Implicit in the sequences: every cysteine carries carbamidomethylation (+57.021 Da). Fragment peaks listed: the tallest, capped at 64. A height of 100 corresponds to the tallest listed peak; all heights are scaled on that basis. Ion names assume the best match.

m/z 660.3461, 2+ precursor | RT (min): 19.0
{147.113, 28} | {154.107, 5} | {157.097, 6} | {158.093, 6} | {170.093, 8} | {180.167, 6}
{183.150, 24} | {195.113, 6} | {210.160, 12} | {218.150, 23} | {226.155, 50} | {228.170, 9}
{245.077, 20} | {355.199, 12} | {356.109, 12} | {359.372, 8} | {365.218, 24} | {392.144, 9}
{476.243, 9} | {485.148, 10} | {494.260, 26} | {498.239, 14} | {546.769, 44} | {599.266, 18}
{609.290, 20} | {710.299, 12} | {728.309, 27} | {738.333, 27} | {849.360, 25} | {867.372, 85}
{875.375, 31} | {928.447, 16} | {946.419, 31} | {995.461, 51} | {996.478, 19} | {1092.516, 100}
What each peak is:
147.113 y1
210.160 b2-H2O
218.150 y2
226.155 PK internal
228.170 b2
245.077 ED internal
355.199 PKE internal
365.218 y3
392.144 DEF internal
476.243 y4-H2O
494.260 y4
498.239 y8(2+)
546.769 y9(2+)
599.266 PKEED internal
609.290 y5
728.309 PKEEDE internal
738.333 y6
849.360 y7-H2O
867.372 y7
995.461 y8
1092.516 y9
Call: KVPKEEDEFAK [confident, 99%]
PTMs: none
Molecular formula: C59H94N14O20
Calculated monoisotopic mass: 1318.6769 Da
Explained intensity: 76%
Cleavages seen: 9 of 10
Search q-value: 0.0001
Protein match: Eukaryotic translation initiation factor 2 subunit beta (MMYC01_200593, A0A175WH25)
Location: 130-140
Protein's organism: Madurella mycetomatis
Observed mass: 1318.678 Da
Stretches of unproven order: K1-V2

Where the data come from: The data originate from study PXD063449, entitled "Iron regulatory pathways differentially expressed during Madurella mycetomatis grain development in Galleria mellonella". This sample is of Madurella mycetomatis origin. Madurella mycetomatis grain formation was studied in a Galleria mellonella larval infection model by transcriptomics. The sample: strain: MM55; material: mycelia; treatment: iron limitation; time: 7 days; medium: iron-deplete yeast nitrogen base with glucose and glutamine, pH 6.5; extract: SDS lysate, FASP tryptic digest. Digestion of the proteins employed trypsin. Note that the data were acquired on Q Exactive with HCD fragmentation.